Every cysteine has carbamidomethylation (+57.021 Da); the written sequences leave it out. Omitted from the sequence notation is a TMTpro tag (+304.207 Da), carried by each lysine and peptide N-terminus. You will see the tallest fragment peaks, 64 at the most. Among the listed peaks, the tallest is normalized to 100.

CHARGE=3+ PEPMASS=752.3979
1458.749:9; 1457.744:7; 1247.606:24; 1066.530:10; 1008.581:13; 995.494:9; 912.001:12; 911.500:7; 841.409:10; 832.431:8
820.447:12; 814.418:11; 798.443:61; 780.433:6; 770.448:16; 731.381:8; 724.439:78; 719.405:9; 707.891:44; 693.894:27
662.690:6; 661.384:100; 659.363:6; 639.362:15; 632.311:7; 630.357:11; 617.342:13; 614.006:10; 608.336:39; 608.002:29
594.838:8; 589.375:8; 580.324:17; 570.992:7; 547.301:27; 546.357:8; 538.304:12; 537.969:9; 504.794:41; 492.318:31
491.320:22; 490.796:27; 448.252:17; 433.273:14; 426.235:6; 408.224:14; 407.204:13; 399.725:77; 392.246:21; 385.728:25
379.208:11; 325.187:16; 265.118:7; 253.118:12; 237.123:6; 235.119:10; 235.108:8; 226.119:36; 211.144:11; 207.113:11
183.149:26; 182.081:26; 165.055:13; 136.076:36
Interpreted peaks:
* 182.081 = y(1)
* 253.118 = y(2)
* 841.409 = y(7)
* 1247.606 = y(11)
* 1457.744 = y(13)
* 433.273 = b(1)
* 546.357 = b(2)
* 661.384 = b(3)
* 798.443 = b(4)
* 399.725 = b(4)++
* 448.252 = b(5)++
* 1008.581 = b(6)
* 504.794 = b(6)++
* 639.362 = b(9)++
* 707.891 = b(10)++
* 820.447 = b(12)++
* 235.108 = y(2)-H2O
* 780.433 = b(4)-H2O
* 594.838 = b(8)-H2O++
* 630.357 = b(9)-H2O++
* 911.500 = b(14)-H2O++
* 912.001 = b(14)-NH3++
* 770.448 = a(4)
* 183.149 = int. PL-CO
* 211.144 = int. PL
* 226.119 = int. PQ
* 235.119 = int. HP
* 237.123 = int. TY-CO
* 265.118 = int. TY
* 325.187 = int. PQV
* 407.204 = int. PTAH
* 426.235 = int. PQVT
* 617.342 = int. PLPTAH
* 632.311 = int. PTAHPQ
* 136.076 = immonium Y
* 1458.749 = y(13) M+1
Top candidate: QLDHPLPTAHPQVTYAY [0.99]
Mods: only the fixed ones; Formula: C98[13C]7H156N24[15N]2O29; Error: +0.5 ppm; Matched intensity: 60%; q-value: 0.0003; From protein: Serine/threonine-protein kinase mTOR (Mtor, Q9JLN9); Measured neutral mass: 2254.172 Da; Peptide ends: one end was not made by the enzyme; Stretches of unproven order: P7-A9, P11-Q12, V13-Y15

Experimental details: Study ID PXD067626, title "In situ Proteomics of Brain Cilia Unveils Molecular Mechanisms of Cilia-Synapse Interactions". The sample analysed here came from Mus musculus. The digesting enzyme was trypsin. Fragmentation: HCD.